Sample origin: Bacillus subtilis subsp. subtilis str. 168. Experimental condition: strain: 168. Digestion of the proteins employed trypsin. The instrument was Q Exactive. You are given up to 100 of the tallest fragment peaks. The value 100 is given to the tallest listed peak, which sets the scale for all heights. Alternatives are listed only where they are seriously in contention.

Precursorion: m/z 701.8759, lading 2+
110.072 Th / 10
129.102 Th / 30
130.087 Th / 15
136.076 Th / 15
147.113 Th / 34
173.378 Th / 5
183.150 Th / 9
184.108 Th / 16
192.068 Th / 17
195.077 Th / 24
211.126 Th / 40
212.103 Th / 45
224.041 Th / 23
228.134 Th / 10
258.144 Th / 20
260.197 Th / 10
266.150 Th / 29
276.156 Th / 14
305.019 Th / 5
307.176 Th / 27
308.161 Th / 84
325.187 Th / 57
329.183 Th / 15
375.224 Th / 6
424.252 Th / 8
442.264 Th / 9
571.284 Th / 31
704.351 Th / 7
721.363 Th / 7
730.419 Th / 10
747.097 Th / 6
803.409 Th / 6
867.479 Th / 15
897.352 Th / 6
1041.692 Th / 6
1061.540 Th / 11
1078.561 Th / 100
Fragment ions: {"147.113": "y1", "276.156": "y2", "375.224": "y3", "730.419": "y7", "867.479": "y8", "1078.561": "y10", "212.103": "b2", "325.187": "b3", "129.102": "y1-H2O", "130.087": "y1-NH3", "258.144": "y2-H2O", "1061.540": "y10-NH3", "195.077": "b2-NH3", "307.176": "b3-H2O", "308.161": "b3-NH3", "184.108": "a2", "228.134": "int(NL)", "110.072": "Imm-H"}
Peptide: NPLPNHAGNLVEK (confident, 99%)
Modifications: none
Molecular formula: C61H99N19O19
Bonds covered: 7 of 12
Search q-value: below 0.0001
Protein: UDP-N-acetylenolpyruvoylglucosamine reductase (murB, P18579)
Position in protein: 229-241
Taxon: Bacillus subtilis
Order taken from the database: N1-P2, P4-N5, A7-L10